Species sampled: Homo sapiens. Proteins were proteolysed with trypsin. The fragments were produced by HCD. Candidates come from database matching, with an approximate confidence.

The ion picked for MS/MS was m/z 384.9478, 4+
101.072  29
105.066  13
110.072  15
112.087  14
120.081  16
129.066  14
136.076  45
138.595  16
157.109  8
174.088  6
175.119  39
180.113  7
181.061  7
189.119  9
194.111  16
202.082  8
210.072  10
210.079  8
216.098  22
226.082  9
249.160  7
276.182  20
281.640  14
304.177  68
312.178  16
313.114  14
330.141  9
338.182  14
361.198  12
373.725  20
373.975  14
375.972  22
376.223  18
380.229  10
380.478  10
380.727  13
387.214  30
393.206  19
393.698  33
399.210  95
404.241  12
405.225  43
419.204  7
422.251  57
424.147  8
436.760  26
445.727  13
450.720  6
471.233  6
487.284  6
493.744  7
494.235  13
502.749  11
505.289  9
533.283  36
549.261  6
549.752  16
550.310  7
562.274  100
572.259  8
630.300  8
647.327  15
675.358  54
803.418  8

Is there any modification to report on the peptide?
No.

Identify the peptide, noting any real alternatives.
RFTQNSQLYSHR
Estimated confidence: 0.99

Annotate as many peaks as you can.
{"y4": 562.27, "y3": 399.21, "b2": 304.18, "y5": 675.36, "immonium Y": 136.08, "b3": 405.23, "y1": 175.12, "b4": 533.28, "y6-NH3(2+)": 393.70, "b3-H2O": 387.21, "immonium Q": 101.07, "internal-SQ": 216.10, "a2": 276.18, "y6-H2O(2+)": 393.21, "immonium F": 120.08, "y2": 312.18, "b3-H2O(2+)": 194.11, "immonium H": 110.07, "b5": 647.33, "y4(2+)": 281.64, "y5(2+)": 338.18, "immonium R-NH3": 112.09, "y7(2+)": 445.73, "y8-NH3(2+)": 494.24, "y8(2+)": 502.75, "internal-QNS": 330.14, "a4": 505.29, "b5-NH3": 630.30, "y6": 803.42, "internal-NS": 202.08, "y1-H2O": 157.11, "y8-H2O(2+)": 493.74, "internal-NS-CO": 174.09}

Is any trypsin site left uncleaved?
1, located after R1.

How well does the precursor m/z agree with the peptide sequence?
Theoretical m/z 384.9471; mass error +1.8 ppm.

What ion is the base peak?
The peak at m/z 562.274 is y4: the last 4 residues (YSHR), charge 1+.

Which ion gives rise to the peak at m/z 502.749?
Peak m/z 502.749 -> y8(2+): the last 8 residues (NSQLYSHR), charge 2+.